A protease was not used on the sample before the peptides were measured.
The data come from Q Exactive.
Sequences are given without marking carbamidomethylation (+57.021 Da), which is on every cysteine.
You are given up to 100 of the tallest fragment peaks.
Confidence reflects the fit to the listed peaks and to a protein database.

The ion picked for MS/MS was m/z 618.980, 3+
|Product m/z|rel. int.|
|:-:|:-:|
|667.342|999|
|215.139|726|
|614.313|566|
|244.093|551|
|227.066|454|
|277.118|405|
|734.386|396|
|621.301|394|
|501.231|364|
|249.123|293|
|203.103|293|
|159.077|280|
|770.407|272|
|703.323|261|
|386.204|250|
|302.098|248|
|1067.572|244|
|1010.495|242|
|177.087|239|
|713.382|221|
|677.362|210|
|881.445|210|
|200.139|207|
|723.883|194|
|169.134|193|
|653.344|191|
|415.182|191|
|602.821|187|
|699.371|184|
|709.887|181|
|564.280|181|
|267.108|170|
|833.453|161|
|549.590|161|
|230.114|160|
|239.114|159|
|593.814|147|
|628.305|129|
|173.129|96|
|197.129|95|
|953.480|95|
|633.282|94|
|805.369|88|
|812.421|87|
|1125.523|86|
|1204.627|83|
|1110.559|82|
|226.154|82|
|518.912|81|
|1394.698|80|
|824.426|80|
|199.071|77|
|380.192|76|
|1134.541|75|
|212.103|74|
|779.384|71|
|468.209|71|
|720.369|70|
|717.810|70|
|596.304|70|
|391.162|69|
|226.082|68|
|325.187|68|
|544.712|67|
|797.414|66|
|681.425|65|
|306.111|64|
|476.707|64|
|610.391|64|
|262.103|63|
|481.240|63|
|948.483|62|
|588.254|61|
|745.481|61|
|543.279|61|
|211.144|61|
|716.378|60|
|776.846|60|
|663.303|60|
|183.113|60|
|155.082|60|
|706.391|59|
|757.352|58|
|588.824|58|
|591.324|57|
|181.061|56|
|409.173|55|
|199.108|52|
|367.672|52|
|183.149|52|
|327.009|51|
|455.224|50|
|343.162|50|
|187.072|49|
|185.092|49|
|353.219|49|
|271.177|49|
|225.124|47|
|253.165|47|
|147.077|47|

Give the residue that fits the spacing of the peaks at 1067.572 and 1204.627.
They sit 137.055 apart, and that matches histidine (H) (residue mass 137.059).

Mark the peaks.
262.10 y2 +EN
409.17 y3 +F
200.14 b2 +AK
271.18 b3 +A
386.20 b4 +D
501.23 b5 +D
614.31 b6 +I
713.38 b7 +V
770.41 b8 +G
1067.57 b11 +PVT
1204.63 b12 +H
602.82 b12++
667.34 b13++ +E
723.88 b14++ +I
797.41 b15++ +F
244.09 y2-H2O
391.16 y3-H2O
633.28 y5-H2O
1125.52 y10-NH3
183.11 b2-NH3
253.17 b3-H2O
185.09 b4-NH3++
596.30 b6-H2O
593.81 b12-H2O++
302.10 int ADD
353.22 int VGPV
380.19 int HEI
415.18 int ADDI
481.24 int THEI
564.28 int PVTHE
677.36 int PVTHEI

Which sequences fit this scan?
AKADDIVGPVTHEIFEN
Assignment confidence: firm, 99%

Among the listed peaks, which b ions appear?
b2, b3, b4, b5, b6, b7, b8, b11, b12, b13, b14 and b15.

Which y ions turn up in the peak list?
y2 and y3.

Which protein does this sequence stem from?
Insulin receptor (Insr, P15208, Mus musculus), residues 838 to 854.